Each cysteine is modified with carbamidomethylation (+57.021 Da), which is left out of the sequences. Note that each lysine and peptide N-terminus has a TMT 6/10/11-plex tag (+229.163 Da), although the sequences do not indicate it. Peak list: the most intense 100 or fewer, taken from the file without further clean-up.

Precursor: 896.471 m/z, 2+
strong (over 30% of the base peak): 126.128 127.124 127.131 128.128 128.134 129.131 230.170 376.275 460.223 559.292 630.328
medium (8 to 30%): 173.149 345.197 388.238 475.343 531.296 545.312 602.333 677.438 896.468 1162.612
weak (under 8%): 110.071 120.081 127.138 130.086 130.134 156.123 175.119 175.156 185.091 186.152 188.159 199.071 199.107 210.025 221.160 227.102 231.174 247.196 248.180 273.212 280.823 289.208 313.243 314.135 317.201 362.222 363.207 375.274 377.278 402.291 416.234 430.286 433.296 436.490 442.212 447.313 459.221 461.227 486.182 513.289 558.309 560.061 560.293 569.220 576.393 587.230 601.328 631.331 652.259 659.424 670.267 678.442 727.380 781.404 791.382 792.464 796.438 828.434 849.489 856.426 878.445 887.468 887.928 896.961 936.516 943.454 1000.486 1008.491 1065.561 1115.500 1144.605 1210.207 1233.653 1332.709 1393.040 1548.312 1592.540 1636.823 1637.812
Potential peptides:
  DDVAPESGDTTVK	0.99
Elemental formula: C70[13C]8H128N16[15N]2O29
Calculated monoisotopic mass: 1790.9304 Da
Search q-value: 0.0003
Species: Homo sapiens
Measured neutral mass: 1790.927 Da
Matched peaks: 126.13 -> tag reporter, 127.12 -> tag reporter, 127.13 -> tag reporter, 127.14 -> tag reporter, 128.13 -> tag reporter, 128.13 -> tag reporter, 129.13 -> tag reporter, 130.13 -> tag reporter, 199.11 -> internal PE-CO, 227.10 -> internal PE, 230.17 -> cleaved tag, 231.17 -> cleaved tag iso1, 314.14 -> internal PES, 317.20 -> a1, 345.20 -> b1, 376.28 -> y1, 377.28 -> y1 iso1, 442.21 -> b2-H2O, 460.22 -> b2, 461.23 -> b2 iso1, 475.34 -> y2, 486.18 -> internal PESGD, 531.30 -> a3, 559.29 -> b3, 560.29 -> b3 iso1, 576.39 -> y3, 587.23 -> internal PESGDT, 602.33 -> a4, 630.33 -> b4, 631.33 -> b4 iso1, 659.42 -> y4-H2O, 677.44 -> y4, 678.44 -> y4 iso1, 727.38 -> b5, 792.46 -> y5, 828.43 -> a6, 849.49 -> y6, 856.43 -> b6, 887.47 -> precursor-H2O++, 896.47 -> precursor++, 896.96 -> precursor++ iso1, 936.52 -> y7, 943.45 -> b7, 1065.56 -> y8, 1115.50 -> b9, 1144.61 -> y9-H2O, 1162.61 -> y9, 1233.65 -> y10, 1332.71 -> y11

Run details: The sample was prepared from Homo sapiens. Sample details: strain: HuCCT1; material: biliary tract cancer cells; extract: whole proteome. enzyme=trypsin. Acquisition instrument: Q Exactive.